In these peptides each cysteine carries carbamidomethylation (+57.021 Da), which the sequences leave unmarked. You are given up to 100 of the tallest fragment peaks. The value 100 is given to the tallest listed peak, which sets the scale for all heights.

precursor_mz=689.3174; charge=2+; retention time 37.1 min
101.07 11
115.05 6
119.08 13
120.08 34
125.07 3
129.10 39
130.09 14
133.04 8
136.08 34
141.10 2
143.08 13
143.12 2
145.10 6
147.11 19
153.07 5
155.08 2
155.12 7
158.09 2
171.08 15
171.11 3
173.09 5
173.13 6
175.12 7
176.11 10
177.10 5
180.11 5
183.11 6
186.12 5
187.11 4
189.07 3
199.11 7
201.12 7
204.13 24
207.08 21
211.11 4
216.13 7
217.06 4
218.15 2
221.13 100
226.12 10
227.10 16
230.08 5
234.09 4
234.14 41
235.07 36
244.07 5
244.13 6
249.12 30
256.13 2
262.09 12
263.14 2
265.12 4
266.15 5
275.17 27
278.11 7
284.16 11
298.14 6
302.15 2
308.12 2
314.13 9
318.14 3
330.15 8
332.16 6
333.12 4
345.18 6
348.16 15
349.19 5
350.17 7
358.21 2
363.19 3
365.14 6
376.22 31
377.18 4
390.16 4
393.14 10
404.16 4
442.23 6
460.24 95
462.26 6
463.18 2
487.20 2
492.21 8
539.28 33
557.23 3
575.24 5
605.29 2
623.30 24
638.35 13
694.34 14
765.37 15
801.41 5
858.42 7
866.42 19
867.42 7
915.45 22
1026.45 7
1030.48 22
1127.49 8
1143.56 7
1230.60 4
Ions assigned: 129.10 = y_1-H2O; 235.07 = b_2; 136.08 = immonium Y; 539.28 = y_5; 376.22 = y_4; 275.17 = y_3; 204.13 = y_2; 915.45 = y_9; 1030.48 = y_10; 207.08 = a_2; 147.11 = y_1; 348.16 = b_3; 171.08 = b_2-CH4SO; 130.09 = y_1-NH3; 638.35 = y_6; 284.16 = b_3-CH4SO; 393.14 = internal DGGY; 330.15 = b_3-H2O; 278.11 = internal GGY; 1143.56 = y_11; 186.12 = y_2-H2O; 230.08 = internal DGG; 801.41 = y_7; 1230.60 = y_12; 377.18 = internal GGYV; 187.11 = y_2-NH3; 217.06 = b_2-H2O; 358.21 = y_4-H2O; 463.18 = b_4
Peptide call: M[+15.9949]SLDGGYVYTAGK
Probability: 99%
Molecular formula: C60H92N14O21S | Protein match: Lactotransferrin (LTF, P02788) | Protein positions: 411-423 | Peptide ends: one end was not made by the enzyme | Order taken from the database: none

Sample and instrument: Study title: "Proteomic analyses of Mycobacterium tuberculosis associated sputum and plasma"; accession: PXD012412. The study's record names Mycobacterium tuberculosis and Homo sapiens. Sample conditions: extract: FASP tryptic digest. The protein sample was treated with trypsin for digestion. Data were collected with HCD fragmentation on Q Exactive.